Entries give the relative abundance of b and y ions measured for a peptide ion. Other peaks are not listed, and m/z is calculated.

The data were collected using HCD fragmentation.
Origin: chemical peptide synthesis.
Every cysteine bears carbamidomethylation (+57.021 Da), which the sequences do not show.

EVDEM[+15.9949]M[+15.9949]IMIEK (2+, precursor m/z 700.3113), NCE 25
    1171.504;95 (y9)
    1124.467;4 (b9)
    1056.477;23 (y8)
    1011.383;8 (b8)
    927.435;59 (y7)
    880.343;8 (b7)
    780.399;43 (y6)
    635.790;11 (y10^2+)
    633.364;30 (y5)
    586.256;62 (y9^2+)
    528.742;16 (y8^2+)
    520.280;100 (y4)
    473.188;5 (b4)
    464.221;24 (y7^2+)
    389.239;92 (y3)
    344.145;4 (b3)
    276.155;100 (y2)
    229.118;42 (b2)
    147.113;47 (y1)

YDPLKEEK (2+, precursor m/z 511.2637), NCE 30
    875.415;2 (b7)
    858.457;11 (y7)
    746.372;4 (b6)
    743.430;80 (y6)
    646.377;8 (y5)
    533.293;11 (y4)
    429.732;10 (y7^2+)
    405.198;4 (y3)
    376.150;2 (b3)
    372.219;100 (y6^2+)
    279.098;28 (b2)
    276.155;8 (y2)
    147.113;6 (y1)

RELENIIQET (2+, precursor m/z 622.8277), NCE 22
    1125.590;6 (b9)
    996.547;64 (b8)
    868.489;100 (b7)
    755.405;63 (b6)
    642.321;11 (b5)
    563.299;34 (b9^2+)
    528.278;4 (b4)
    498.777;18 (b8^2+)
    490.251;11 (y4)
    434.748;25 (b7^2+)
    399.235;2 (b3)
    378.206;9 (b6^2+)
    377.167;29 (y3)
    249.108;18 (y2)
    120.066;7 (y1)

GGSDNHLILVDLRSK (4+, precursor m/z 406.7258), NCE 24
    907.463;3 (b9)
    830.509;6 (y7)
    717.425;19 (y6)
    711.907;2 (y12^2+)
    654.393;3 (y11^2+)
    618.357;36 (y5)
    597.372;5 (y10^2+)
    528.842;7 (y9^2+)
    522.958;9 (y14^3+)
    503.951;66 (y13^3+)
    503.330;14 (y4)
    474.940;40 (y12^3+)
    472.300;14 (y8^2+)
    436.598;16 (y11^3+)
    415.758;24 (y7^2+)
    398.584;3 (y10^3+)
    390.246;4 (y3)
    359.216;14 (y6^2+)
    352.897;1 (y9^3+)
    309.682;4 (y5^2+)
    252.169;100 (y4^2+)
    234.145;2 (y2)
    202.082;2 (b3)
    147.113;1 (y1)
    115.050;15 (b2)

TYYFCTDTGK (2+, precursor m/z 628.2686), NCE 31
    1154.482;4 (y9)
    991.419;100 (y8)
    828.356;57 (y7)
    681.287;49 (y6)
    521.257;18 (y5)
    496.213;2 (y8^2+)
    428.182;11 (b3)
    420.209;12 (y4)
    305.182;19 (y3)
    265.118;52 (b2)
    204.134;6 (y2)
    147.113;14 (y1)

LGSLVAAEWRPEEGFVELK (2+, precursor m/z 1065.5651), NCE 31
    1984.017;4 (b18)
    1870.933;32 (b17)
    1759.901;16 (y15)
    1741.891;20 (b16)
    1660.833;48 (y14)
    1642.822;20 (b15)
    1589.796;28 (y13)
    1518.759;24 (y12)
    1495.754;8 (b14)
    1438.733;16 (b13)
    1389.716;32 (y11)
    1309.690;12 (b12)
    1203.637;16 (y10)
    1083.595;44 (b10)
    1047.536;28 (y9)
    1009.023;12 (y18^2+)
    992.512;8 (b18^2+)
    980.512;12 (y17^2+)
    936.996;12 (y16^2+)
    935.970;12 (b17^2+)
    927.493;8 (b9)
    880.454;20 (y15^2+)
    871.449;8 (b16^2+)
    830.920;16 (y14^2+)
    821.915;12 (b15^2+)
    821.440;8 (y7)
    795.402;4 (y13^2+)
    748.381;8 (b14^2+)
    741.414;12 (b8)
    695.362;8 (y11^2+)
    692.398;20 (y6)
    635.376;4 (y5)
    612.372;8 (b7)
    541.334;12 (b6)
    488.308;24 (y4)
    470.297;24 (b5)
    389.239;40 (y3)
    371.229;76 (b4)
    260.197;100 (y2)
    258.145;68 (b3)
    171.113;12 (b2)
    147.113;52 (y1)

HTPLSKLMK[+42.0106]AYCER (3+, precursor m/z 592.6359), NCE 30
    1327.650;6 (y10)
    1240.618;2 (y9)
    1112.523;17 (y8)
    999.439;31 (y7)
    868.398;25 (y6)
    819.921;14 (y13^2+)
    769.397;100 (y12^2+)
    720.871;4 (y11^2+)
    698.293;31 (y5)
    664.328;14 (y10^2+)
    627.255;20 (y4)
    620.812;5 (y9^2+)
    500.223;4 (y7^2+)
    464.192;7 (y3)
    434.703;2 (y6^2+)
    304.162;2 (y2)
    239.114;76 (b2)
    175.119;10 (y1)

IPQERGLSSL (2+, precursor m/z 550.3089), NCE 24
    986.527;10 (y9)
    889.474;6 (y8)
    493.767;100 (y9^2+)
    484.762;6 (b9^2+)
    445.241;3 (y8^2+)
    219.134;3 (y2)

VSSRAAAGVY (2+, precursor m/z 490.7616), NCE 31
    881.448;5 (y9)
    799.442;46 (b9)
    794.416;4 (y8)
    700.374;62 (b8)
    643.352;7 (b7)
    572.315;4 (b6)
    430.241;2 (b4)
    350.690;4 (b8^2+)
    281.150;6 (y2)
    187.108;3 (b2)
    182.081;100 (y1)